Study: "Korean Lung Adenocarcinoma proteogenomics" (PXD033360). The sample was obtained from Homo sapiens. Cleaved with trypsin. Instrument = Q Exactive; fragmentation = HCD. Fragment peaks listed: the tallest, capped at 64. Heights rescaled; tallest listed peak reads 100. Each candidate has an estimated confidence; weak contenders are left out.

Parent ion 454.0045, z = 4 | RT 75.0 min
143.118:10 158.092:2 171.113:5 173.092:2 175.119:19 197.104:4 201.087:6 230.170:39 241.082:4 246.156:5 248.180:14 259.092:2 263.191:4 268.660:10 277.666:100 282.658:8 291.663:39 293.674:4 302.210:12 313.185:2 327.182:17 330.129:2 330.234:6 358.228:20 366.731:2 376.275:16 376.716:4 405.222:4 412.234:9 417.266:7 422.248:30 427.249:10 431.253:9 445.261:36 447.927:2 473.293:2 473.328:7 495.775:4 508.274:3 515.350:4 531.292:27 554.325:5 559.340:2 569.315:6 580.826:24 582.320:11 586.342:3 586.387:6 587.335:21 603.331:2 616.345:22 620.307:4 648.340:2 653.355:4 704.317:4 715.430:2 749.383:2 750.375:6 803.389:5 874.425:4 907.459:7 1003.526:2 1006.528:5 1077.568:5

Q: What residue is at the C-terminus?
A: K, lysine.

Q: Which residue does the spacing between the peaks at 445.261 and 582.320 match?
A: gap=137.059; residue=histidine (H); residue mass=137.059

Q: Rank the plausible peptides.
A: [TMT6plex]-QSHAVAEEEARK[TMT6plex] (99%)

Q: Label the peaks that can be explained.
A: AV-CO internal (143.118), AV internal (171.113), AE-CO internal (173.092), AE internal (201.087), intact tag (230.170), EE-H2O internal (241.082), EE internal (259.092), b3-H2O++ (282.658), b3++ (291.663), y3++ (302.210), b4++ (327.182), AEE internal (330.129), a1+ (330.234), b1+ (358.228), y4++ (366.731), y1+ (376.275), b5++ (376.716), b6++ (412.234), a2+ (417.266), y5-H2O++ (422.248), b2-H2O+ (427.249), y5++ (431.253), b2+ (445.261), y6++ (495.775), y2-NH3+ (515.350), y7++ (531.292), a3+ (554.325), y8++ (580.826), b3+ (582.320), y3-NH3+ (586.387), y9++ (616.345), b4+ (653.355), y4-NH3+ (715.430)

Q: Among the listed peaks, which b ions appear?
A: b1, b2, b3, b4, b5 and b6.

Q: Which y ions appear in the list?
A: y1, y3, y4, y5, y6, y7, y8 and y9.

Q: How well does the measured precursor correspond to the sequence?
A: The calculated m/z comes out at 454.0047, for an error of -0.4 ppm.